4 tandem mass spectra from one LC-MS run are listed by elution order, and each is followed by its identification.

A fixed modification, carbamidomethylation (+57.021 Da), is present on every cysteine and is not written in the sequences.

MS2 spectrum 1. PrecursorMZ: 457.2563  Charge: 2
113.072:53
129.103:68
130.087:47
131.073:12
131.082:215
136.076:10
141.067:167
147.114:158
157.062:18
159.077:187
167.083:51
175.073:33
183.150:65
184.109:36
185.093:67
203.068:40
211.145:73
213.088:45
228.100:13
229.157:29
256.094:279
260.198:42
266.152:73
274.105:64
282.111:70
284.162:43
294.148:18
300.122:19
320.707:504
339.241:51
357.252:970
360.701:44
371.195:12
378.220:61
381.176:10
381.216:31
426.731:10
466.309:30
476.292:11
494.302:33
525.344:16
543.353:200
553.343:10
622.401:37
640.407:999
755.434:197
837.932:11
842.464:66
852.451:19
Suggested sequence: ASDPSVPLK (firm, 99%)
Mods: none
Bond coverage: 7 of 8
Peak annotations:
640.407  y_6
357.252  y_3
320.707  y_6(2+)
256.094  b_3-H2O
131.082  a_2
543.353  y_5
755.434  y_7
159.077  b_2
141.067  b_2-H2O
147.114  y_1
211.145  PL internal
266.152  PSV-H2O internal
282.111  SDP-H2O internal
129.103  y_1-H2O
185.093  PS internal
842.464  y_8
183.150  PL-CO internal
274.105  b_3
378.220  y_7(2+)
339.241  y_3-H2O
167.083  PS-H2O internal
130.087  y_1-NH3
213.088  DP internal
284.162  PSV internal
260.198  y_2
203.068  SD internal
622.401  y_6-H2O
175.073  SD-CO internal
494.302  PSVPL internal
381.216  PSVP internal
300.122  SDP internal
525.344  y_5-H2O

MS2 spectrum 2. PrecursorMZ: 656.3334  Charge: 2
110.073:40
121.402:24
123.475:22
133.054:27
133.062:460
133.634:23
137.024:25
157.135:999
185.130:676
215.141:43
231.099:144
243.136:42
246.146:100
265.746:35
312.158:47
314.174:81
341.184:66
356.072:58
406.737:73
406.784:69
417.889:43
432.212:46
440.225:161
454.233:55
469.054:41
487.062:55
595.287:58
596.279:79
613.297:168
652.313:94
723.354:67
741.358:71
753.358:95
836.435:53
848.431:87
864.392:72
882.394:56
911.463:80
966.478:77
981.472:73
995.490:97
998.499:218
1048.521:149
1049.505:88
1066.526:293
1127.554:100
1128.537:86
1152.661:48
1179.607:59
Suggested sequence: ALESAVQHETLN (firm, 99%)
Mods: none
Bond coverage: 8 of 11
Peak annotations:
157.135  a_2
185.130  b_2
133.062  y_1
1066.526  b_10
998.499  y_9
613.297  y_5
1048.521  b_10-H2O
231.099  ET internal
246.146  y_2
1127.554  y_10
1049.505  b_10-NH3
314.174  b_3
911.463  y_8
596.279  y_5-NH3
981.472  y_9-NH3
741.358  y_6
723.354  y_6-H2O
1179.607  b_11
595.287  y_5-H2O
454.233  b_5-H2O
836.435  b_8
215.141  TL internal
243.136  LE internal
110.073  imm. H

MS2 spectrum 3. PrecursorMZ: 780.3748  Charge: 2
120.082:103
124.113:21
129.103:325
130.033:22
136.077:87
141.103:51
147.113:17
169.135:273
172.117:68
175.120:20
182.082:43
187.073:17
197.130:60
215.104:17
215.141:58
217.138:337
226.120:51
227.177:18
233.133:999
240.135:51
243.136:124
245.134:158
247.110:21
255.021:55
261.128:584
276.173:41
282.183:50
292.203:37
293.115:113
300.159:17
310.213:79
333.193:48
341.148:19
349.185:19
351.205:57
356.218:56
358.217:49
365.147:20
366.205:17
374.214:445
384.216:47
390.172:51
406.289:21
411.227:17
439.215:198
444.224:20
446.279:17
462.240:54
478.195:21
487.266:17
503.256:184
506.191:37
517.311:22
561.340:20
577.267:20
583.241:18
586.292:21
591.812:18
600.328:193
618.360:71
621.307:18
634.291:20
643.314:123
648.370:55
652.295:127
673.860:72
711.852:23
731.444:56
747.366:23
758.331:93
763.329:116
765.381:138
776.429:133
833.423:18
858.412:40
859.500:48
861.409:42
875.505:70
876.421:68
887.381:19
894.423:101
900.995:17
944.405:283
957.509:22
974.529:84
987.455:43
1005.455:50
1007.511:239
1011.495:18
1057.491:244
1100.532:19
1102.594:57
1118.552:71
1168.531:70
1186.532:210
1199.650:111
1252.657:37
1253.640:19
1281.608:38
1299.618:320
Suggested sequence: M[+15.9949]ILELGEDGFKEY (firm, 99%)
Mods: oxidation on M1
Bond coverage: 8 of 12
Peak annotations:
233.133  a_2
261.128  b_2
374.214  b_3
1299.618  y_11
944.405  y_8
1057.491  y_9
1186.532  y_10
503.256  b_4
243.136  LE internal
643.314  y_5
293.115  y_2-H2O
120.082  imm. F
136.077  imm. Y
310.213  b_3-CH4SO
1168.531  y_10-H2O
197.130  b_2-CH4SO
215.141  LE-CO internal
356.218  ILE internal
462.240  GFKE internal
333.193  GFK internal
182.082  y_1
276.173  FK internal
1281.608  y_11-H2O
586.292  y_4
887.381  y_7
227.177  IL internal
187.073  GE internal
300.159  ELG internal

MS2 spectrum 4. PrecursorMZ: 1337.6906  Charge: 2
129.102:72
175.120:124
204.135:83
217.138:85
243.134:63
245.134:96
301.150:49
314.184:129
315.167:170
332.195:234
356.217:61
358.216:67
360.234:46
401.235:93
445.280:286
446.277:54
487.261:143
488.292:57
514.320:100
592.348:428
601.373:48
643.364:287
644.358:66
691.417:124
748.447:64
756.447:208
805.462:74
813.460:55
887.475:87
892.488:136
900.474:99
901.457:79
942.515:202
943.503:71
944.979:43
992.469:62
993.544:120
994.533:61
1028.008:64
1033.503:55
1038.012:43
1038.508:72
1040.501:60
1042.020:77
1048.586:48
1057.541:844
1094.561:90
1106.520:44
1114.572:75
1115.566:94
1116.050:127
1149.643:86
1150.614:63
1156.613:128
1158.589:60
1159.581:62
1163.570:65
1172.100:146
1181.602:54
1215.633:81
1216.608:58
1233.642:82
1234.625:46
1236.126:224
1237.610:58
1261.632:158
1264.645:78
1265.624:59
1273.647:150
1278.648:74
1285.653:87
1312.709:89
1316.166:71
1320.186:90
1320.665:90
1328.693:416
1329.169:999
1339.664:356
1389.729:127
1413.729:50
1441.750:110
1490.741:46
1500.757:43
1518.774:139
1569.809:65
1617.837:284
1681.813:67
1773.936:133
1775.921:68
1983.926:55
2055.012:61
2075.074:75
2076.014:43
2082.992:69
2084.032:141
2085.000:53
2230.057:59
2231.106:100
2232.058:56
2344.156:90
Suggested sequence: RMILELGEDGFKEYTSNVFLQGK (firm, 99%)
Mods: none
Bond coverage: 20 of 22
Peak annotations:
1329.169  precursor-NH3(2+)
1057.541  b_9
592.348  y_5
1328.693  precursor-H2O(2+)
643.364  b_5
445.280  y_4
1617.837  y_14
332.195  y_3
1236.126  b_21(2+)
756.447  b_6
942.515  b_8
315.167  y_3-NH3
1261.632  b_11
1172.100  b_20(2+)
487.261  MILE internal
1518.774  b_13
892.488  y_8
314.184  y_3-H2O
1156.613  y_10
1389.729  b_12
691.417  y_6
993.544  y_9
514.320  b_4
245.134  MI internal
1115.566  b_19(2+)
401.235  b_3
1285.653  y_11
217.138  MI-CO internal
204.135  y_2
1233.642  a_11
1264.645  b_22(2+)
1042.020  b_18(2+)
1114.572  b_10
805.462  y_7
129.102  y_1-H2O
358.216  MIL internal
1163.570  b_20-NH3(2+)
243.134  LE internal
356.217  ILE internal
488.292  VFLQ internal
1033.503  b_18-NH3(2+)
813.460  b_7
301.150  SNV internal
1500.757  b_13-H2O

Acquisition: Source species: Homo sapiens. Precursor fragmentation: HCD.